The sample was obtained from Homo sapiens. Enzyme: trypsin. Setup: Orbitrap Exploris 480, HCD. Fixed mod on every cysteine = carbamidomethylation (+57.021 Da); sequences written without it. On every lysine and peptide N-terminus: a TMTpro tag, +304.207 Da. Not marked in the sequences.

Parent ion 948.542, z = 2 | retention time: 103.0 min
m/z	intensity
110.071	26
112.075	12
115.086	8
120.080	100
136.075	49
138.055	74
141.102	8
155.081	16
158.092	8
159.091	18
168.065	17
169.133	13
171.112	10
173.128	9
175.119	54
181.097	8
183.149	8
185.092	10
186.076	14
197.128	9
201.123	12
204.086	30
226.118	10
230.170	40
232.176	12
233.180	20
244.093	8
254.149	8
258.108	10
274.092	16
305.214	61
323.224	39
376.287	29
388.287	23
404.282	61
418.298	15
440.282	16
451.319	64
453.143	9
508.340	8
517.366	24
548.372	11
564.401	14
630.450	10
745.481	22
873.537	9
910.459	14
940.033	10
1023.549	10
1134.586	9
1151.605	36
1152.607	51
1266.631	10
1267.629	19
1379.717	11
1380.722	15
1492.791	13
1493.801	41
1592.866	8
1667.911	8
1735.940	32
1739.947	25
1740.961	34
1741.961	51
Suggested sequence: VLLDQLGTTISFER (confidence 0.99)
Mods: only the fixed ones
Calculated mass: 1895.0689 Da
Matched intensity: 39%
Cleavages seen: 7 of 13
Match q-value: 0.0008
Source protein: Apolipoprotein B-100 (APOB, P04114)
Position in protein: 2296-2309
Taxon: Homo sapiens
Measured neutral mass: 1895.069 Da
Residues the ladder does not order: G7-E13
Interpreted peaks:
| m/z | ion |
|---|---|
| 120.080 | immonium F |
| 158.092 | y1-17 |
| 175.119 | y1 |
| 305.214 | tag ion |
| 376.287 | a1 |
| 404.282 | b1 |
| 517.366 | b2 |
| 630.450 | b3 |
| 745.481 | b4 |
| 873.537 | b5 |
| 910.459 | y8 |
| 940.033 | prec-17^2+ |
| 1023.549 | y9 |
| 1134.586 | y10-17 |
| 1151.605 | y10 |
| 1152.607 | y10 13C |
| 1266.631 | y11 |
| 1379.717 | y12 |
| 1380.722 | y12 13C |
| 1492.791 | y13 |